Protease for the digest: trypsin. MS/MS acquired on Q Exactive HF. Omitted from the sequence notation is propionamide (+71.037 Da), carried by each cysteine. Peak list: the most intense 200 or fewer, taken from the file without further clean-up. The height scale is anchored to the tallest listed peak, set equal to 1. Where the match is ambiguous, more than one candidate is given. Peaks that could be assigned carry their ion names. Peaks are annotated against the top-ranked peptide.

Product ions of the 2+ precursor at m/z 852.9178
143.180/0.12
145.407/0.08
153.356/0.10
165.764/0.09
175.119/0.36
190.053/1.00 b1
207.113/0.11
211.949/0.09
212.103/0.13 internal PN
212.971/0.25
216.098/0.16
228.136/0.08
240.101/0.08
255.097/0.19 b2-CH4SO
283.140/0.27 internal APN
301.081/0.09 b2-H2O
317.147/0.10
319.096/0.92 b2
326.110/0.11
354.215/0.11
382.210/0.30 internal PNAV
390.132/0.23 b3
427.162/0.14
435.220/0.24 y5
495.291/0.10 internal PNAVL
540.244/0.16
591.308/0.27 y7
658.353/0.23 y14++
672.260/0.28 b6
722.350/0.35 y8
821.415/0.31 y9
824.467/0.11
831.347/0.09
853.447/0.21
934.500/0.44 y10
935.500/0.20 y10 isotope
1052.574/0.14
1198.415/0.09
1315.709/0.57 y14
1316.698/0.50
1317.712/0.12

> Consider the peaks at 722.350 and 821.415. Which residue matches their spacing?
The spacing comes out at 99.065. That corresponds to valine (V), residue mass 99.068.

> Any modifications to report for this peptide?
Yes. On the peptide: acetylation on the N-terminus and oxidation on M1.

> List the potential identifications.
(ac)-M(ox)EAPNAVLVMGVSGSGK (very strong, 99%)

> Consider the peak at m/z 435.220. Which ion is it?
m/z 435.220 = y5; the last 5 residues (SGSGK), charge 1+.

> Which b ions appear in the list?
b1, b2, b3 and b6.

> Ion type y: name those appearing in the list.
y5, y7, y8, y9, y10 and y14.